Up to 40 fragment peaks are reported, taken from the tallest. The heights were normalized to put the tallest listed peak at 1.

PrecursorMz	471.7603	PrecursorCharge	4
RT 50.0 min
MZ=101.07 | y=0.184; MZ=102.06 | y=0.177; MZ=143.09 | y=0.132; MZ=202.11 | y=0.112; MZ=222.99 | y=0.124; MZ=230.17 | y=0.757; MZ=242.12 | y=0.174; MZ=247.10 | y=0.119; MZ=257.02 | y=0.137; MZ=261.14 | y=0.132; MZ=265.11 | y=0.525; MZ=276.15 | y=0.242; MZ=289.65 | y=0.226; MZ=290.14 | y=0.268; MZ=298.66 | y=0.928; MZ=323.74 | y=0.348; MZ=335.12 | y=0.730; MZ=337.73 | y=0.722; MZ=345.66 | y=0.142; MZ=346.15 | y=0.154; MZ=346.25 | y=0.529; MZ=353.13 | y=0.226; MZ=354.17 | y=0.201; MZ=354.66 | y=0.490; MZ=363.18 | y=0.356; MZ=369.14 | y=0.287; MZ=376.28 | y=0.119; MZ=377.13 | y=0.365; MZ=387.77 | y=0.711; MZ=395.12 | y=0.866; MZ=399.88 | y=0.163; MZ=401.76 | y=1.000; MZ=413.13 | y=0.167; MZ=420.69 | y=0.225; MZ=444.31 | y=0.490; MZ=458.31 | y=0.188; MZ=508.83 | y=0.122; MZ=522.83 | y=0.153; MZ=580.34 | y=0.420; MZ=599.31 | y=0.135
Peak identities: no assignments
Match: none found

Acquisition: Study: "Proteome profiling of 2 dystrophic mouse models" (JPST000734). Sample organism: Mus musculus. Conditions of this sample: strain: C57BL/6 background; material: tibialis anterior muscle; health: mixed: healthy and Duchenne muscular dystrophy models; multiplexed genotypes: wild type, mdx, mdx52 (3 mice each); fraction: IEF fraction 65. Cleaved with trypsin. Instrument and fragmentation method: Q Exactive, HCD.